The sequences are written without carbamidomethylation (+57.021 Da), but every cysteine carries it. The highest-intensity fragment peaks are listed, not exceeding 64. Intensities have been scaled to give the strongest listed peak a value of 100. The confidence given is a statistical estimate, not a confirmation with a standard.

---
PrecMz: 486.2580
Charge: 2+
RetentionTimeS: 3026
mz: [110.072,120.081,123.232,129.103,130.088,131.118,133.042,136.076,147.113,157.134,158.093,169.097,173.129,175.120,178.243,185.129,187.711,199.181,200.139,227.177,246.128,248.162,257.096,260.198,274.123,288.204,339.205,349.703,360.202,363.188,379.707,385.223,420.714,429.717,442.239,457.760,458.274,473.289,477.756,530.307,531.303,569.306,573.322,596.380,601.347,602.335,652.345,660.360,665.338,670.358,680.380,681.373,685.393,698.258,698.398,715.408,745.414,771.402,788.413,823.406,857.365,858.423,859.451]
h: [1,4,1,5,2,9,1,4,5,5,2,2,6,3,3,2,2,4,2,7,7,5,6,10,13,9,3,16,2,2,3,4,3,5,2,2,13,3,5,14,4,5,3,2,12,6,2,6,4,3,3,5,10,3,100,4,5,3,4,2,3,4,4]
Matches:
1) ICPAGLQGR, probability 99%
Chemical formula: C40H70N14O12S
Calculated mass: 970.5018 Da
Explained intensity: 49%
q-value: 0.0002
Source protein: Basement membrane proteoglycan (unc-52, Q06561)
Location: 1081-1089
Neutral mass: 970.501 Da
Order not fixed by the main ion series: Q7-G8
Labelled peaks:
  133.042 Imm-C(cam)
  158.093 y1-NH3
  169.097 int. PA
  175.120 y1
  246.128 a2
  274.123 b2
  339.205 int. PAGL
  349.703 y7++
  360.202 y3
  429.717 y8++
  473.289 y4
  530.307 y5
  601.347 y6
  681.373 y7-NH3
  698.398 y7
  858.423 y8

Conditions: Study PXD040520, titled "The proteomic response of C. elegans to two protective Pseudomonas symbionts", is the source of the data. Species of origin: Caenorhabditis elegans. Sample conditions: material: whole body; genotype: wild type; treatment: Pseudomonas lurida MYb11; time: 12 h post L4 (young adult); medium: peptone-free medium plates. Proteolysis: trypsin. These are HCD spectra acquired on Orbitrap Fusion Lumos.